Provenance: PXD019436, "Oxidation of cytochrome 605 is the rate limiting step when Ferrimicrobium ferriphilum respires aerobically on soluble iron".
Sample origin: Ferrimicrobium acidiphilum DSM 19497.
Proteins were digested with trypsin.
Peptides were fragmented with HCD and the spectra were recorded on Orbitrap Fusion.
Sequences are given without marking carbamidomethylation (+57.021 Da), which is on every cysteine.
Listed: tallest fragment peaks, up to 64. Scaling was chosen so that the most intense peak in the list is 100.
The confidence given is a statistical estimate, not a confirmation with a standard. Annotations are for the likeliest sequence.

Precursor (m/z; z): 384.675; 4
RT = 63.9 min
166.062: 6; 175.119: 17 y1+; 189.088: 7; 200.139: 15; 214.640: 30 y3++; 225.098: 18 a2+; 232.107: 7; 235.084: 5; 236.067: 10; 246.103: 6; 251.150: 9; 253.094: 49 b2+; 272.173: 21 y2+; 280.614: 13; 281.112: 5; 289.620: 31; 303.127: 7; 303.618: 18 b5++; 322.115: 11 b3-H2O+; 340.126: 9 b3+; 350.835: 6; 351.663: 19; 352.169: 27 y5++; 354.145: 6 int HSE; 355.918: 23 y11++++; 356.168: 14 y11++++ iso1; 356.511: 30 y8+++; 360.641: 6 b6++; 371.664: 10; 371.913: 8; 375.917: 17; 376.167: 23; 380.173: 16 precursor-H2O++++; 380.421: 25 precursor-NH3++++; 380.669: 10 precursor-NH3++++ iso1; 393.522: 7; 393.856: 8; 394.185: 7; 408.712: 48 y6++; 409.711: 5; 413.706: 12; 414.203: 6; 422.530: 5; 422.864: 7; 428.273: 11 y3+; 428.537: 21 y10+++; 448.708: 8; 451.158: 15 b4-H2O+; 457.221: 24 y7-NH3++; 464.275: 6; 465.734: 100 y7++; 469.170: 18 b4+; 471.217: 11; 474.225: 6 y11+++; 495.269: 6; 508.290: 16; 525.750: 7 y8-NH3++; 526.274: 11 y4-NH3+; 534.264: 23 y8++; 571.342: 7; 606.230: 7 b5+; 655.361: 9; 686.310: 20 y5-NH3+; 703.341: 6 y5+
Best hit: DHSEHNICDRPR [very strong, 99%]
Cleavages seen: 10 of 11
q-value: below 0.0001
Protein's organism: Ferrimicrobium acidiphilum
Order not fixed by the main ion series: C8-D9